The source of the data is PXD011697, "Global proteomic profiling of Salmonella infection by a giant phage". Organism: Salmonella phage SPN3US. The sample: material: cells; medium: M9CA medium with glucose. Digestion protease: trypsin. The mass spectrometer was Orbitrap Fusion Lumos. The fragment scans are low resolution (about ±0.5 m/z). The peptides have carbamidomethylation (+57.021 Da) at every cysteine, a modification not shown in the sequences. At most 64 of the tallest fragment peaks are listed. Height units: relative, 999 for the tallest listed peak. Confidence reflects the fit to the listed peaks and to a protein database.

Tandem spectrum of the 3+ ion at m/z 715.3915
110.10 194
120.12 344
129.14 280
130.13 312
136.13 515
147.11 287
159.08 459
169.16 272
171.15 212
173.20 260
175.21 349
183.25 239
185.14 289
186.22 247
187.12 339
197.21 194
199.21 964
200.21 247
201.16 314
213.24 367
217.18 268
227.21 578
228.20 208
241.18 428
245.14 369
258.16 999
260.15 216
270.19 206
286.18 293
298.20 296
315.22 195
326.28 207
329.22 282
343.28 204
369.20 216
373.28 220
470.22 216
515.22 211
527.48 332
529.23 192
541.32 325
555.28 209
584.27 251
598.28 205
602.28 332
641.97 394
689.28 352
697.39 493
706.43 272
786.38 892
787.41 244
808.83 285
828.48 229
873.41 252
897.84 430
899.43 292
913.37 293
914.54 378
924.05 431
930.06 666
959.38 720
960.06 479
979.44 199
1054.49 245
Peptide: LLATEFGDREDLAATPALIK
Match confidence: 99%
Modified residues: none | Chemical formula: C96H158N24O31 | Calculated mass: 2143.1525 Da | Cleavages seen: 9 of 19 | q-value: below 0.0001 | Protein match: Uncharacterized protein (SPN3US_0170, G5DER3) | Location: 613-632 | Order taken from the database: F6-D11, L12-T15, P16-A17
Peak labels: 199.21 -> a2, 959.38 -> y18^2, 227.21 -> b2, 924.05 -> y17^2, 897.84 -> y9, 120.12 -> immonium F, 187.12 -> y3^2, 541.32 -> y5, 298.20 -> b3, 147.11 -> y1, 808.83 -> y15^2, 129.14 -> y1-18, 873.41 -> y16^2, 373.28 -> y3, 260.15 -> y2, 270.19 -> a3